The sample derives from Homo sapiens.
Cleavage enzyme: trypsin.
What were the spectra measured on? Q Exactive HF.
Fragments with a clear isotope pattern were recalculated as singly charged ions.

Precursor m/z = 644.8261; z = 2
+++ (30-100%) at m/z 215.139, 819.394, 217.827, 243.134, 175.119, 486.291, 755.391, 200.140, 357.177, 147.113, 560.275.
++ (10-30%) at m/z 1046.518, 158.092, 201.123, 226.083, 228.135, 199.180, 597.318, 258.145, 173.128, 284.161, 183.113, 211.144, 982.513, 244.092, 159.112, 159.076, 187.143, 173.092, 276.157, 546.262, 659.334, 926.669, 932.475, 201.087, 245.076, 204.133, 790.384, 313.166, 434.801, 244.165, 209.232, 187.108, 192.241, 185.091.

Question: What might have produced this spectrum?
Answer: LENIGM[Oxidation]EPLEK - 99%

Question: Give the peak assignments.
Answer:
147.11  y1
215.14  a2
243.13  b2
258.15  y2-H2O
276.16  y2
357.18  b3
486.29  y4
755.39  y7-CH4SO
819.39  y7
932.48  y8
1046.52  y9

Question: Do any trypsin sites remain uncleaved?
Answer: No.

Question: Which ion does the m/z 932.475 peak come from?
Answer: The annotation at m/z 932.475 is y8, which stands for the last 8 residues (IGMEPLEK), charge 1+.